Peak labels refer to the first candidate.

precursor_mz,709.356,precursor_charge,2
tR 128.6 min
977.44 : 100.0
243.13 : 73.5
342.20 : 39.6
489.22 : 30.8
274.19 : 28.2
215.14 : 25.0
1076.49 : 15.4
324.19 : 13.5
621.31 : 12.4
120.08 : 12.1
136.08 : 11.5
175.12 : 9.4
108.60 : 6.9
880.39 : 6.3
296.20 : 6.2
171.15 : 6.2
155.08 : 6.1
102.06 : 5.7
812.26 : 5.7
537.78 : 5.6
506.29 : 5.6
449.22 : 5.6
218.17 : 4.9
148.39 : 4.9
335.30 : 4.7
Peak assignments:
- y1, 175.12
- y2, 274.19
- y5, 621.31
- y8, 880.39
- y9, 977.44
- y9^2, 489.22
- b2, 243.13
- b3, 342.20
- b3-18, 324.19
- a1, 102.06
- a2, 215.14
- int. PG, 155.08
- int. VVP, 296.20
Possible sequences:
1) ELVVPGSDTMDVR 99%
Molecular formula: C59H100N16O22S | Share of listed intensity explained: 80% | Order taken from the database: E1-L2, G6-D8, T9-D11

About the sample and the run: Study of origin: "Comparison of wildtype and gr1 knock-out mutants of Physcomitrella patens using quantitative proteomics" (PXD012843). Biological source: Physcomitrium patens. Proteins were subjected to digestion with trypsin. Instrument: Q Exactive; fragmentation: HCD.